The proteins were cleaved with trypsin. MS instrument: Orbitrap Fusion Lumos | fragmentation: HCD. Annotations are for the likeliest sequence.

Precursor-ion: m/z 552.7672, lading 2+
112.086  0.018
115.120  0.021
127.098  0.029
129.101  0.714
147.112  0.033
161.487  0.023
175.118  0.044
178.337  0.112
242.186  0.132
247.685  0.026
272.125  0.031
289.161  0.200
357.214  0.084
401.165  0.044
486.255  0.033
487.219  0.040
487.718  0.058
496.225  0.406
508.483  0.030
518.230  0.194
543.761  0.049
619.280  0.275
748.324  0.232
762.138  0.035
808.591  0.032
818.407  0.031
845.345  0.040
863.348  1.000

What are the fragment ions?
175.118 is y1+ +R, 289.161 is y3+ +GG, 518.230 is y6+ +GGD, 619.280 is y7+ +T, 748.324 is y8+ +E, 863.348 is y9+ +D, 496.225 is y10++ +K, 242.186 is b2+ +LK, 357.214 is b3+ +D, 486.255 is b4+ +E, 845.345 is y9-H2O+, 487.219 is y10-H2O++, 543.761 is parent-H2O++, 112.086 is immonium R-NH3

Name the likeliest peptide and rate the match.
- LKDETGGDGGR	high

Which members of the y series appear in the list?
y1, y3, y6, y7, y8, y9 and y10.

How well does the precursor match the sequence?
We calculate m/z 552.7676, so the error is -0.8 ppm.